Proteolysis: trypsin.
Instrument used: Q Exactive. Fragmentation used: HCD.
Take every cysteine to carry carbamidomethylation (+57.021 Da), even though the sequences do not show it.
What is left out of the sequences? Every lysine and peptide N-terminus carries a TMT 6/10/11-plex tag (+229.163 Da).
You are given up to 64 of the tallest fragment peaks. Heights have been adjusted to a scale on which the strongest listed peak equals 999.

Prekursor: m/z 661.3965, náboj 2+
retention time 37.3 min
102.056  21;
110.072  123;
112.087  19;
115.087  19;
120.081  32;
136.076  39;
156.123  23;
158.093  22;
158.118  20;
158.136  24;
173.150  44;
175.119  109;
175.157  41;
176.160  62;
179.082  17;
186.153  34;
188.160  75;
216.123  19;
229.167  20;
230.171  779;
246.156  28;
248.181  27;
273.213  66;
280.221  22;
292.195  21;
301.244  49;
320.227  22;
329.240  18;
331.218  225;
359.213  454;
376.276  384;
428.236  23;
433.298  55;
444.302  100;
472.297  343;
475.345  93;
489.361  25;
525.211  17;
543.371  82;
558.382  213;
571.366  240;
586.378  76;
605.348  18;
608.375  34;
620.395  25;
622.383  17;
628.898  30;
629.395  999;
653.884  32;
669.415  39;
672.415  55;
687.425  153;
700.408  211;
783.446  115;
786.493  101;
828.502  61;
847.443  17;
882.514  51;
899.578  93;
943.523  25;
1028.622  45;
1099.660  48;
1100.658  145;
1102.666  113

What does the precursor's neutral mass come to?
M = (m/z − 1.00728) × 2 = 1320.778 Da.

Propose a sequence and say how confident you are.
ELVEM[Oxidation]VK (firm, 99%)

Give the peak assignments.
imm(E) (102.06), intact tag (230.17), a1 (331.22), b1 (359.21), y1 (376.28), a2 (444.30), b2 (472.30), y2 (475.35), a3 (543.37), y3-CH4SO (558.38), b3 (571.37), y3-NH3 (605.35), y3 (622.38), precursor-CH4SO²⁺ (629.40), a4 (672.42), y4-CH4SO (687.43), b4 (700.41), b5-CH4SO (783.45), y5-CH4SO (786.49), b5 (847.44), b6-CH4SO (882.51), y6-CH4SO (899.58)